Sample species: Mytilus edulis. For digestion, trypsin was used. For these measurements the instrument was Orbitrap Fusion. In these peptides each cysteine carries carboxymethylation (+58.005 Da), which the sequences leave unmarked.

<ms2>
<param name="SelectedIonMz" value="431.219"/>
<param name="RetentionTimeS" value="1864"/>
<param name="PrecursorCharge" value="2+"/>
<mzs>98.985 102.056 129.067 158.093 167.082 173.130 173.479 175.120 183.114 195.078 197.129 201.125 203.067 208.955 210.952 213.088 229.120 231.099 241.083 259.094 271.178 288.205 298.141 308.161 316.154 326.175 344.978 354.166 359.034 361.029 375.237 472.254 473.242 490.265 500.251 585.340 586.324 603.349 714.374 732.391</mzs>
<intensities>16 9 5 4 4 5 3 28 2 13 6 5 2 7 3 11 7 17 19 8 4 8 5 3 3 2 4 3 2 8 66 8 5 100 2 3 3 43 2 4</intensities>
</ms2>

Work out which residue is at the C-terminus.
R (arginine).

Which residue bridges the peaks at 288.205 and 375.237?
Delta = 87.032; match: serine (S) (residue mass 87.032).

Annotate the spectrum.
[(175.120, "y1 +R"), (288.205, "y2 +I"), (375.237, "y3 +S"), (490.265, "y4 +D"), (603.349, "y5 +I"), (732.391, "y6 +E"), (259.094, "b2 +EE"), (158.093, "y1-NH3"), (271.178, "y2-NH3"), (472.254, "y4-H2O"), (473.242, "y4-NH3"), (585.340, "y5-H2O"), (586.324, "y5-NH3"), (241.083, "b2-H2O"), (354.166, "b3-H2O"), (102.056, "a1"), (231.099, "a2"), (173.130, "SI-CO internal"), (183.114, "SI-H2O internal"), (201.125, "SI internal"), (203.067, "DS internal"), (229.120, "ID internal"), (298.141, "IDS-H2O internal"), (316.154, "IDS internal")]

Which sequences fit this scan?
EEIDSIR
Match probability: 0.99

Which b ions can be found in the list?
b2.

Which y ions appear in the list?
y1, y2, y3, y4, y5 and y6.